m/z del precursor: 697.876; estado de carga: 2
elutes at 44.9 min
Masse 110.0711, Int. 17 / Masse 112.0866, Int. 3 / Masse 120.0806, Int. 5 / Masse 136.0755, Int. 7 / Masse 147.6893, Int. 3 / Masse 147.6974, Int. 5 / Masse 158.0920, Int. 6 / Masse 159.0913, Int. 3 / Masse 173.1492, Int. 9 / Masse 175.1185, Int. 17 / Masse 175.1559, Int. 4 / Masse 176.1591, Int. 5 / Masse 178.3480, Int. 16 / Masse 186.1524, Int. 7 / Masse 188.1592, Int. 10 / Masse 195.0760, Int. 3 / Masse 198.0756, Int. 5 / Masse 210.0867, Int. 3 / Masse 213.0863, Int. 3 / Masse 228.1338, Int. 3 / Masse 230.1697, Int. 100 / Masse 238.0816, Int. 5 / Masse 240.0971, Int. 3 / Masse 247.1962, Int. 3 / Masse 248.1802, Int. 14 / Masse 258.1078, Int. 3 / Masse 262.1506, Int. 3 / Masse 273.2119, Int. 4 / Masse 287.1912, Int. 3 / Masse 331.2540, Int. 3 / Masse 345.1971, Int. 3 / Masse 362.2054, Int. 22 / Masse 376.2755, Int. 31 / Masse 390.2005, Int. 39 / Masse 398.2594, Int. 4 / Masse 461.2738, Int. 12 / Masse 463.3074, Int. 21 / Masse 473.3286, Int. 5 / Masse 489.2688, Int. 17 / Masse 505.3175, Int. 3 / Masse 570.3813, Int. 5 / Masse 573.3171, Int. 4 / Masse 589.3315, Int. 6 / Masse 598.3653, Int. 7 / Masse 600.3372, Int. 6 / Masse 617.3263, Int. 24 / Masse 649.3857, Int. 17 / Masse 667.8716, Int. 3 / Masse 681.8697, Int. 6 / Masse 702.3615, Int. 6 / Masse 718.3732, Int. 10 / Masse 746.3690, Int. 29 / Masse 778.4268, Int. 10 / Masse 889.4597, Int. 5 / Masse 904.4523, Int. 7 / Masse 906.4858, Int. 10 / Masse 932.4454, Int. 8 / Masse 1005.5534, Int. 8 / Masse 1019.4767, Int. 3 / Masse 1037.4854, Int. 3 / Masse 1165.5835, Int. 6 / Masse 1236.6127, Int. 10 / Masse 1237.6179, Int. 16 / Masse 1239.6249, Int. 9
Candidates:
1. [TMT6plex]-C[Carbamidomethyl]VQEWSK[TMT6plex] [0.99]
PTMs: a TMT 6/10/11-plex tag on the N-terminus, carbamidomethylation on C1 and a TMT 6/10/11-plex tag on K7 | Theoretical neutral mass: 1393.7430 Da
Peaks accounted for: y1 +K[TMT6plex] at 376.2755; y2 +S at 463.3074; y3 +W at 649.3857; y4 +E at 778.4268; y5 +Q at 906.4858; y6 +V at 1005.5534; b1 +[TMT6plex]-C[Carbamidomethyl] at 390.2005; b2 +V at 489.2688; b3 +Q at 617.3263; b4 +E at 746.3690; b5 +W at 932.4454; b6 +S at 1019.4767; y5-17 at 889.4597; a1 at 362.2054; a2 at 461.2738; a3 at 589.3315; a4 at 718.3732; a5 at 904.4523; int VQ at 228.1338; int QE-18 at 240.0971; int QE at 258.1078; imm. W at 159.0913; whole tag at 230.1697

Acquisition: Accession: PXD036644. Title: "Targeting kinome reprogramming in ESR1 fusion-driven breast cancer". Organisms in this study: Homo sapiens and Mus musculus. Sample conditions: material: patient-derived xenograft tumor; clinical group: ER-positive breast cancer; fraction: 04. Digestion protease: trypsin. Fragment spectra were generated by HCD and measured on LTQ Orbitrap.